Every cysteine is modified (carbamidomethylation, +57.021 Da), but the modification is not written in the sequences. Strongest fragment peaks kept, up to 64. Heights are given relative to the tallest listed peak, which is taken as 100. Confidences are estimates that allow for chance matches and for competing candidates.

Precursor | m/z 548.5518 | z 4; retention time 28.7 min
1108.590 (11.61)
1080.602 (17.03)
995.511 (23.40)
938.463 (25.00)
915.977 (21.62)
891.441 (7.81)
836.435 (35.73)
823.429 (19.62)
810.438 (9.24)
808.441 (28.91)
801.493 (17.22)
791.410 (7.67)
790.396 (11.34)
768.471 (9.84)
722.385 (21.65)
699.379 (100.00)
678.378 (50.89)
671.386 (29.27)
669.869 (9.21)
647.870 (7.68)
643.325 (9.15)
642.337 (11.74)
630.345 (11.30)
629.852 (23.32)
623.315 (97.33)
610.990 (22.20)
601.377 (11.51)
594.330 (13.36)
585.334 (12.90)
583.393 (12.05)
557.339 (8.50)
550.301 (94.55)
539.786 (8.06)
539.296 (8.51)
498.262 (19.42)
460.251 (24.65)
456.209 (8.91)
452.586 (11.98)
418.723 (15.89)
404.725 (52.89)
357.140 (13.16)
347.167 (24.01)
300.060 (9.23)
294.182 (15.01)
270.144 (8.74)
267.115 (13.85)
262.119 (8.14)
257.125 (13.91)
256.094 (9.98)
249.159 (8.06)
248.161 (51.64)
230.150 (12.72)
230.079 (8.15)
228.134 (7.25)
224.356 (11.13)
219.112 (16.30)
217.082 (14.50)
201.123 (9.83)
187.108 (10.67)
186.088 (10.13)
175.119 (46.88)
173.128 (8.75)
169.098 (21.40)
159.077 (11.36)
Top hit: RVVTEGGHPASGRPQLMGITK
Posterior probability: 90%
Modified residues: none
Theoretical neutral mass: 2190.1692 Da
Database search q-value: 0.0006
Source protein: DNA-directed RNA polymerase subunit beta' (rpoC, A0ABY6I9X6)
Residues: 1175-1195
Taxon: Streptomyces peucetius
Observed mass: 2190.178 Da
Order taken from the database: R1-E5, S11-G18, T20-K21
Fragment matches:
1108.590 (11.61) ?
1080.602 (17.03) ?
995.511 (23.40) ?
938.463 (25.00) ?
915.977 (21.62) b18++
891.441 (7.81) ?
836.435 (35.73) b8+
823.429 (19.62) ?
810.438 (9.24) ?
808.441 (28.91) a8+
801.493 (17.22) ?
791.410 (7.67) ?
790.396 (11.34) ?
768.471 (9.84) ?
722.385 (21.65) ?
699.379 (100.00) b7+
678.378 (50.89) y13++
671.386 (29.27) a7+
669.869 (9.21) y13-NH3++
647.870 (7.68) ?
643.325 (9.15) ?
642.337 (11.74) ?
630.345 (11.30) ?
629.852 (23.32) y12++
623.315 (97.33) ?
610.990 (22.20) b18+++
601.377 (11.51) ?
594.330 (13.36) y11++
585.334 (12.90) b5+
583.393 (12.05) ?
557.339 (8.50) a5+
550.301 (94.55) ?
539.786 (8.06) ?
539.296 (8.51) ?
498.262 (19.42) ?
460.251 (24.65) ?
456.209 (8.91) ?
452.586 (11.98) y13+++
418.723 (15.89) b8++
404.725 (52.89) ?
357.140 (13.16) ?
347.167 (24.01) ?
300.060 (9.23) ?
294.182 (15.01) ?
270.144 (8.74) ?
267.115 (13.85) ?
262.119 (8.14) ?
257.125 (13.91) ?
256.094 (9.98) ?
249.159 (8.06) ?
248.161 (51.64) y2+
230.150 (12.72) y2-H2O+
230.079 (8.15) ?
228.134 (7.25) ?
224.356 (11.13) ?
219.112 (16.30) ?
217.082 (14.50) ?
201.123 (9.83) y4-NH3++
187.108 (10.67) ?
186.088 (10.13) ?
175.119 (46.88) ?
173.128 (8.75) ?
169.098 (21.40) ?
159.077 (11.36) ?

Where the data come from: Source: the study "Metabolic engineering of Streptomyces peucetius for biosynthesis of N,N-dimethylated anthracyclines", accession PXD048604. Sample species: Streptomyces peucetius subsp. caesius. Proteolytic enzyme: trypsin. For these measurements the instrument was Q Exactive HF and fragmentation was done by HCD.